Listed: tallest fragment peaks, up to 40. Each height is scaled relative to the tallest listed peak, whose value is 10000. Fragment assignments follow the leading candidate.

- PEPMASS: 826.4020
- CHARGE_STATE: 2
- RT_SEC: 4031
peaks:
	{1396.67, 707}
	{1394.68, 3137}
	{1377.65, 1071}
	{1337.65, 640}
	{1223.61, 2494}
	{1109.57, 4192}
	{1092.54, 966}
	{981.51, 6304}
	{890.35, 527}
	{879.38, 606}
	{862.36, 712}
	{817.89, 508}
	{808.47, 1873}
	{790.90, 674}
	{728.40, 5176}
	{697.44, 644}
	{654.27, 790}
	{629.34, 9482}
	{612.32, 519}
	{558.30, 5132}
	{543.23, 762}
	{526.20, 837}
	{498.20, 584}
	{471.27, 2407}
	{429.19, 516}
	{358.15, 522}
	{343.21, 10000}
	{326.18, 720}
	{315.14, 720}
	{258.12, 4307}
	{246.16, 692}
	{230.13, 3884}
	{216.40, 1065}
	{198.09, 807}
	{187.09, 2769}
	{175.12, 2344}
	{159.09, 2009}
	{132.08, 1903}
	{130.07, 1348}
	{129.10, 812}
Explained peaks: 343.21 -> y3, 629.34 -> y6, 981.51 -> y10, 728.40 -> y7, 558.30 -> y5, 258.12 -> b2, 1109.57 -> y11, 230.13 -> a2, 1394.68 -> y14, 1223.61 -> y12, 471.27 -> y4, 175.12 -> y1, 159.09 -> immonium W, 1377.65 -> y14-NH3, 1092.54 -> y11-NH3, 526.20 -> b5-NH3, 654.27 -> b6-NH3, 543.23 -> b5, 315.14 -> b3, 326.18 -> y3-NH3, 246.16 -> y2, 1337.65 -> y13, 358.15 -> WGN internal, 429.19 -> b4, 817.89 -> prec-NH3++
Sequence: AWGNNQD(-18.01)GVVASQPAR 85%
Calculated monoisotopic mass: 1650.7863 Da
Error: +1.9 ppm
From protein: Synaptosomal-associated protein 25 (SNAP25, P60880)
Organism: Homo sapiens
Observed mass: 1650.789 Da
Stretches of unproven order: A1-W2, D7-V9

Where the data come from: Species of origin: Homo sapiens. Enzyme: trypsin. Fragmentation by HCD; spectra measured on Q Exactive HF.